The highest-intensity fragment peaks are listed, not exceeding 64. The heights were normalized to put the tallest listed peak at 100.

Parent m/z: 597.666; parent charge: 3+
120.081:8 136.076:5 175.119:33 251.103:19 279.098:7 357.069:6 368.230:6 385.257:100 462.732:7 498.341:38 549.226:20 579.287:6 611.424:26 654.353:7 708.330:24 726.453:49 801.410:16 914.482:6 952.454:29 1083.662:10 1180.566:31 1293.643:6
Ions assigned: 175.119 -> y1 +R, 385.257 -> y3 +PI, 498.341 -> y4 +I, 611.424 -> y5 +L, 726.453 -> y6 +D, 1083.662 -> y9 +PFL, 579.287 -> b6, 708.330 -> b7 +E, 952.454 -> b9 +PF, 1180.566 -> b11 +LD, 1293.643 -> b12 +L, 368.230 -> y3-NH3, 120.081 -> imm F
Peptide: GAELAHEPFLDLIPIR
Certainty: 99%
Chemical formula: C83H131N21O23
Theoretical neutral mass: 1789.9727 Da
Share of listed intensity explained: 80%
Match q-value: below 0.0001
Residues whose order the peaks leave open: G1-H6, P8-F9, P14-I15

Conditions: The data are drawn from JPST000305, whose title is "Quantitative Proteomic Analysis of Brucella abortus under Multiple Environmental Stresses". Biological source: Brucella abortus. Sample conditions: strain: 104-M; material: cells. Cleavage enzyme: trypsin. Spectra from Q Exactive.